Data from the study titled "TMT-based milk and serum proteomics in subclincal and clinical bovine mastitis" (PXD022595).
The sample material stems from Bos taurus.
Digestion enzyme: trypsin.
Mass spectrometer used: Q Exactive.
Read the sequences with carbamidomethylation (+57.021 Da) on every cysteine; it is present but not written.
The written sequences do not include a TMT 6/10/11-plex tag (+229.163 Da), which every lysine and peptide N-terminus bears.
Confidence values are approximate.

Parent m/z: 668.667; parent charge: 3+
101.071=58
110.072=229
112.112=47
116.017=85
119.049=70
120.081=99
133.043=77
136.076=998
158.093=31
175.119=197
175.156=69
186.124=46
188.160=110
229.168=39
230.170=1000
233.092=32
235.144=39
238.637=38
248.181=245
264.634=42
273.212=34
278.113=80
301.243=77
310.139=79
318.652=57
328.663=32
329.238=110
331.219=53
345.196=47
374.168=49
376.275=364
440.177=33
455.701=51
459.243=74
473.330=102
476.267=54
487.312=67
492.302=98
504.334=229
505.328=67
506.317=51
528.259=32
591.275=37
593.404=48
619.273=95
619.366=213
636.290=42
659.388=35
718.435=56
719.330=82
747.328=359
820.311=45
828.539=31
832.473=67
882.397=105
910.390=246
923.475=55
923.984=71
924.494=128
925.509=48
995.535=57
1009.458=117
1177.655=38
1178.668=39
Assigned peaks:
| m/z | ion |
|---|---|
| 376.275 | y1 |
| 504.334 | y2 |
| 619.366 | y3 |
| 718.435 | y4 |
| 832.473 | y5 |
| 995.535 | y6 |
| 345.196 | b1 |
| 459.243 | b2 |
| 619.273 | b3 |
| 747.328 | b4 |
| 910.390 | b5 |
| 1009.458 | b6 |
| 487.312 | y2-17 |
| 591.275 | a3 |
| 719.330 | a4 |
| 882.397 | a5 |
| 278.113 | internal-YN |
| 101.071 | Imm-Q |
| 133.043 | Imm-C(cam) |
| 136.076 | Imm-Y |
| 230.170 | tag ion |
Call: DNCQYVYNVDQK, probability 99%
PTMs: only the fixed ones
Matched intensity: 60%
Bond coverage: 11 of 11
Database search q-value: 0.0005
Protein: Thrombospondin-1 (THBS1, Q28178)
Taxon: Bos taurus
Measured neutral mass: 2002.979 Da